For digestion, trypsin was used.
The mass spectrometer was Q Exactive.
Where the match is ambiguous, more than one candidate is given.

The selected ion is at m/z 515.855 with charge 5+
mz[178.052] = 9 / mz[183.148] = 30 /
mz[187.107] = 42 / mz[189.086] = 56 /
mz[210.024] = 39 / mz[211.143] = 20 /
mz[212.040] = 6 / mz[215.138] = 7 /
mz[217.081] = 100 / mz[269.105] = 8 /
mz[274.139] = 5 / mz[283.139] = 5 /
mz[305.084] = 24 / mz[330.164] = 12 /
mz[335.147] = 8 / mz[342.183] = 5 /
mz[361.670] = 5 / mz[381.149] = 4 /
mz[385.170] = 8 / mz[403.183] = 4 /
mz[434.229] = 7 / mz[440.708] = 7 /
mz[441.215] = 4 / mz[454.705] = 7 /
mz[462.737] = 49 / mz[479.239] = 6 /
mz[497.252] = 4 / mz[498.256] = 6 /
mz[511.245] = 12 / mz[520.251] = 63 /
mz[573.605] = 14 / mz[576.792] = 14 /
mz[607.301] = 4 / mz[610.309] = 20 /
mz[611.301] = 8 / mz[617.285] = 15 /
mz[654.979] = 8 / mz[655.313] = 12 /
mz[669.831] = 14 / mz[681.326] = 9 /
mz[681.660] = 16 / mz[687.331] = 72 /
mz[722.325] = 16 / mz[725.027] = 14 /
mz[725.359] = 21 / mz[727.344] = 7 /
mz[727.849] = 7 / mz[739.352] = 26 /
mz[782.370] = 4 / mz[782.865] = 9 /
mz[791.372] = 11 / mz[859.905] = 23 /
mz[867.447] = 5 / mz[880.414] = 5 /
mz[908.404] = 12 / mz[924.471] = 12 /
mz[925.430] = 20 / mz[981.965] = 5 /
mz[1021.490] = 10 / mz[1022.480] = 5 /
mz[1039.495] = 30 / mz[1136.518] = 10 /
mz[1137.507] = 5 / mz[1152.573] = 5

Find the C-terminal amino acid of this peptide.
Arginine [R].

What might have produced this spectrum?
SVSELPIMHQDWLN[Deamidated]GKEFKC[Carbamidomethyl]R (very strong, 99%)

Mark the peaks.
183.148,int LP-CO
187.107,b2
189.086,int SE-CO
211.143,int LP
217.081,int SE
269.105,int MH
274.139,b3
330.164,int SEL
335.147,y2
342.183,int PIM
361.670,y5-NH3(2+)
381.149,int HQD
385.170,b4-H2O
403.183,b4
434.229,y6(2+)
462.737,y7(2+)
479.239,int PIMH
498.256,b5-H2O
511.245,y8-H2O(2+)
520.251,y8(2+)
573.605,y13(3+)
576.792,y9(2+)
607.301,int PIMHQ
610.309,y4
617.285,y14(3+)
654.979,y15(3+)
655.313,y15(3+) iso1
669.831,y10(2+)
687.331,y16(3+)
722.325,y5-NH3
725.027,y17(3+)
725.359,y17(3+) iso1
727.344,y11(2+)
727.849,y11(2+) iso1
739.352,y5
782.370,y12-H2O(2+)
782.865,y12-NH3(2+)
791.372,y12(2+)
859.905,y13(2+)
867.447,y6
924.471,y7
925.430,y14(2+)
981.965,y15(2+)
1021.490,y8-H2O
1039.495,y8
1152.573,y9

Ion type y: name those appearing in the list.
y2, y4, y5, y6, y7, y8, y9, y10, y11, y12, y13, y14, y15, y16 and y17.

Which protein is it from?
Ig gamma-1 chain C region, membrane-bound form (Ighg1, P01869, Mus musculus), residues 179 to 199 (shared; other genes: 4).